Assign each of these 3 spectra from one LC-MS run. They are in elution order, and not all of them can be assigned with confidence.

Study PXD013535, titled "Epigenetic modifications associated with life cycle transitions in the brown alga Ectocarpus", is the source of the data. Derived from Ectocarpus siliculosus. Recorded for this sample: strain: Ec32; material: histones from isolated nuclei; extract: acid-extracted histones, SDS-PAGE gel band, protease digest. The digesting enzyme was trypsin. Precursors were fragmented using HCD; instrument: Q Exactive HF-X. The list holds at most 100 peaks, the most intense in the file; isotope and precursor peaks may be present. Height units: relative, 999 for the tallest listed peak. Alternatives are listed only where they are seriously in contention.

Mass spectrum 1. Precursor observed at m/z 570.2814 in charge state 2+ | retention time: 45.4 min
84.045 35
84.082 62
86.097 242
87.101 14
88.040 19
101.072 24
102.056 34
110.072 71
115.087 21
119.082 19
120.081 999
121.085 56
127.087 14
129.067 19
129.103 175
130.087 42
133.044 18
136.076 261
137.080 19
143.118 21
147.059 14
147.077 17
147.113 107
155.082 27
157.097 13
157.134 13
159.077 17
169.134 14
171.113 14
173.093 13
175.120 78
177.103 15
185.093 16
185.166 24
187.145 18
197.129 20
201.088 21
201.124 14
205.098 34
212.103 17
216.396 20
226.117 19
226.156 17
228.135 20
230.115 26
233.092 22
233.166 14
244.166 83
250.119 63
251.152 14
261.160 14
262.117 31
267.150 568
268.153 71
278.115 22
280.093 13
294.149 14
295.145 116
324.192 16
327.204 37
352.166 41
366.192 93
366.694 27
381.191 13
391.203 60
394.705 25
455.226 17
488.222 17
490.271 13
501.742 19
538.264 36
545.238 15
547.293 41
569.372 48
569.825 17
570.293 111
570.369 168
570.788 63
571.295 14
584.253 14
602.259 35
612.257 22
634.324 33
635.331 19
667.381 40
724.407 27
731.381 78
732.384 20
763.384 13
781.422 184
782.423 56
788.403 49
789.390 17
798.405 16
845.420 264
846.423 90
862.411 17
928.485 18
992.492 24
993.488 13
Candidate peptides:
1. FFGGPSGVM[Oxidation]PK (firm, 99%)
Modifications: oxidation on M9
Chemical formula: C53H78N12O14S
Bond coverage: 10 of 10
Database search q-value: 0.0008
Protein's organism: Ectocarpus siliculosus
Precursor neutral mass: 1138.548 Da
Order taken from the database: none
Ion assignments: 147.11 y1 +K; 244.17 y2 +P; 391.20 y3 +M[Oxidation]; 490.27 y4 +V; 547.29 y5 +G; 634.32 y6 +S; 731.38 y7 +P; 366.19 y7 2+; 788.40 y8 +G; 394.71 y8 2+; 845.42 y9 +G; 992.49 y10 +F; 295.15 b2 +FF; 352.17 b3 +G; 129.10 y1-H2O; 130.09 y1-NH3; 226.16 y2-H2O; 327.20 y3-CH4SO; 667.38 y7-CH4SO; 781.42 y9-CH4SO; 267.15 a2; 127.09 int GP-CO; 155.08 int GP; 157.10 int GV; 177.10 int FG-CO; 185.09 int PS; 205.10 int FG; 212.10 int GGP; 262.12 int FGG; 488.22 int PSGVM[Oxidation]; 84.08 K-NH3 immonium; 120.08 F immonium; 121.09 F immonium isotope; 268.15 a2 isotope; 366.69 y7 2+ isotope; 635.33 y6 isotope; 732.38 y7 isotope; 782.42 y9-CH4SO isotope; 846.42 y9 isotope; 993.49 y10 isotope

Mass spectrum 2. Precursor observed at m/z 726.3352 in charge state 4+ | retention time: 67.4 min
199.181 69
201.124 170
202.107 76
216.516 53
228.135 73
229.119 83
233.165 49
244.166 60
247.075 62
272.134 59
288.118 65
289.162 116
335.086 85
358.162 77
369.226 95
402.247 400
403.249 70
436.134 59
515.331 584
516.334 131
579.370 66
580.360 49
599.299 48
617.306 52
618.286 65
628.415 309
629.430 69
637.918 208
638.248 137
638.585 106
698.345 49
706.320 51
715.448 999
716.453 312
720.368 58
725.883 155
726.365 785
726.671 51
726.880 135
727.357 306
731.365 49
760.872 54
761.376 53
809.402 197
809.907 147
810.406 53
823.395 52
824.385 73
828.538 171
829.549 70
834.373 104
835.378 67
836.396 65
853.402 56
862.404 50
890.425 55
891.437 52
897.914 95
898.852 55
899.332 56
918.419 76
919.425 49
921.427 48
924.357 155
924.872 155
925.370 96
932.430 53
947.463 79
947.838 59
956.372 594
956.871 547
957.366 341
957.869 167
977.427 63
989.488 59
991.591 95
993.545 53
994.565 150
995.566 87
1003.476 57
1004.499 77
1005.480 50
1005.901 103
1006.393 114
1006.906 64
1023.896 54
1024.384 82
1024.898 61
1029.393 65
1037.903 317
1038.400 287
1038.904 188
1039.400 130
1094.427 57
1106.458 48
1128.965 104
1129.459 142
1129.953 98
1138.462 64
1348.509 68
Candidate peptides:
1. C[Propionamide]C[Carbamidomethyl]TKPESERM[Oxidation]PC[Carbamidomethyl]TEDYLSLILNR (speculative, 35%)
2. something else (fair, 65%)
Precursor neutral mass: 2901.312 Da
Ion assignments: 289.16 y2 +NR; 402.25 y3 +L; 515.33 y4 +I; 628.42 y5 +L; 715.45 y6 +S; 828.54 y7 +L; 991.59 y8 +Y; 335.09 b2 +C[Propionamide]C[Carbamidomethyl]; 436.13 b3 +T; 898.85 b14 2+; 956.37 b15 2+ +D; 637.92 b15 3+; 1037.90 b16 2+ +Y; 834.37 b20 3+; 272.13 y2-NH3; 862.40 y14-NH3 2+; 1029.39 b16-NH3 2+; 1128.97 b18-H2O 2+; 201.12 int LS; 228.14 int LN; 403.25 y3 isotope; 516.33 y4 isotope; 638.25 b15 3+ isotope; 638.59 b15 3+ 2nd isotope; 716.45 y6 isotope; 956.87 b15 2+ isotope; 957.37 b15 2+ 2nd isotope; 957.87 b15 2+ 3rd isotope; 1038.40 b16 2+ isotope; 1038.90 b16 2+ 2nd isotope; 1039.40 b16 2+ 3rd isotope; 1129.46 b18-H2O 2+ isotope; 1129.95 b18-H2O 2+ 2nd isotope

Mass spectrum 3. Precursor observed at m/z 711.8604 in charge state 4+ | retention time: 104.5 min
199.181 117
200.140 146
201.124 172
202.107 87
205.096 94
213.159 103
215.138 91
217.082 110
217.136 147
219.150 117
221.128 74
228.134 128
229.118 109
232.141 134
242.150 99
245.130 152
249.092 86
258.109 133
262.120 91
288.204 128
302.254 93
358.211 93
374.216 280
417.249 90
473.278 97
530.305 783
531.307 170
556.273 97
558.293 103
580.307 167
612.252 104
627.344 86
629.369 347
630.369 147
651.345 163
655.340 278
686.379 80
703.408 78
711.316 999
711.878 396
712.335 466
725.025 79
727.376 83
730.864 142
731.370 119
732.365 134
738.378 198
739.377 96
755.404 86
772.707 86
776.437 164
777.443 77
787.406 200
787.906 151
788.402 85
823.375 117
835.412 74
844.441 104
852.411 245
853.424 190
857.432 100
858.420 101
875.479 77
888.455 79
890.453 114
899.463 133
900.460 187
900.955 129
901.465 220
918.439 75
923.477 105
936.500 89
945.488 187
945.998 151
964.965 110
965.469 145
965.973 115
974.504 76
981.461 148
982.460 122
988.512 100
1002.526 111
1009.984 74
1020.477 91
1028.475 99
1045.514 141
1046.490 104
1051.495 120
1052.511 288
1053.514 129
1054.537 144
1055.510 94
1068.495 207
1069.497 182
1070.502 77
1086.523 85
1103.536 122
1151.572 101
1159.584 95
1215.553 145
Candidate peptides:
1. AVAGEAGVPFIATSGSEFVEM[Oxidation]FVGVGAAR isolated at M+2 (good, 90%)
Modifications: oxidation on M21
Chemical formula: C127H196N32O40S
Bond coverage: 12 of 28
Protein's organism: Ectocarpus siliculosus
Precursor neutral mass: 2843.412 Da (M+2 peak)
Order taken from the database: A1-A3, G4-G7, P9-F10, I11-F18, G26-R29
Ion assignments: 374.22 y4; 473.28 y5 +V; 530.31 y6 +G; 629.37 y7 +V; 776.44 y8 +F; 923.48 y9 +M[Oxidation]; 1052.51 y10 +E; 1151.57 y11 +V; 242.15 b3 +AVA; 556.27 b7; 655.34 b8 +V; 899.46 b10 +PF; 627.34 a8; 228.13 int VAG; 258.11 int AGE; 358.21 int PFI; 531.31 y6 isotope; 630.37 y7 isotope; 777.44 y8 isotope; 900.46 b10 isotope; 901.47 b10 2nd isotope; 1053.51 y10 isotope